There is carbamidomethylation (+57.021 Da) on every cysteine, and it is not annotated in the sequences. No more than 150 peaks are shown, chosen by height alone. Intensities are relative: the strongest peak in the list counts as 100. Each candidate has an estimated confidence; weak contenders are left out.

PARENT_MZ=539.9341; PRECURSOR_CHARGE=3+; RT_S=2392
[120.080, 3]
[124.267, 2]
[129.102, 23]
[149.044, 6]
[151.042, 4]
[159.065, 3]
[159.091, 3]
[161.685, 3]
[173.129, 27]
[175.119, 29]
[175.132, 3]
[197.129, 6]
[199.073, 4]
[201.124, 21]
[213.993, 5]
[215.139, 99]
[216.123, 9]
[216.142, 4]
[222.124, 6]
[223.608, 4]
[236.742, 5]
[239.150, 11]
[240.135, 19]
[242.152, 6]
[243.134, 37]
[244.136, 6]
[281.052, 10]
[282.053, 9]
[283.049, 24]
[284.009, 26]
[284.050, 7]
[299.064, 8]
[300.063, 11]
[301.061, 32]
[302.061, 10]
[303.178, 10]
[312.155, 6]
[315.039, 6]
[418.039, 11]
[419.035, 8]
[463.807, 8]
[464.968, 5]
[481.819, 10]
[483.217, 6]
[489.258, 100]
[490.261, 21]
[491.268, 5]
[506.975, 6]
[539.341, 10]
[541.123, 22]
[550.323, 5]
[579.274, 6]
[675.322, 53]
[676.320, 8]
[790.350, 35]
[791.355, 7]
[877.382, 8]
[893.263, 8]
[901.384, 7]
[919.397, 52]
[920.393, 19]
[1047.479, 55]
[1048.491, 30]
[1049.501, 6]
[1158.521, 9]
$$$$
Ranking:
1. IESLQKEDADWQR [secure, 99%]
Molecular formula: C69H108N20O25 | Calculated monoisotopic mass: 1616.7794 Da | Cleavages seen: 8 of 12 | Organism: Homo sapiens
Assigned peaks: 159.09 (imm(W)) | 173.13 (internal-SL-CO) | 175.12 (y1) | 201.12 (internal-SL) | 215.14 (a2) | 216.14 (a2 M+1) | 242.15 (internal-LQ) | 243.13 (b2) | 244.14 (b2 M+1) | 303.18 (y2) | 312.16 (b3-H2O) | 489.26 (y3) | 490.26 (y3 M+1) | 491.27 (y3 M+2) | 579.27 (y9-H2O²⁺) | 675.32 (y5) | 676.32 (y5 M+1) | 790.35 (y6) | 791.36 (y6 M+1) | 901.38 (y7-H2O) | 919.40 (y7) | 920.39 (y7 M+1) | 1047.48 (y8) | 1048.49 (y8 M+1) | 1049.50 (y8 M+2) | 1158.52 (y9-NH3)

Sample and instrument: The sample was taken from Homo sapiens. For digestion, trypsin was used. Fragment ions were generated by HCD.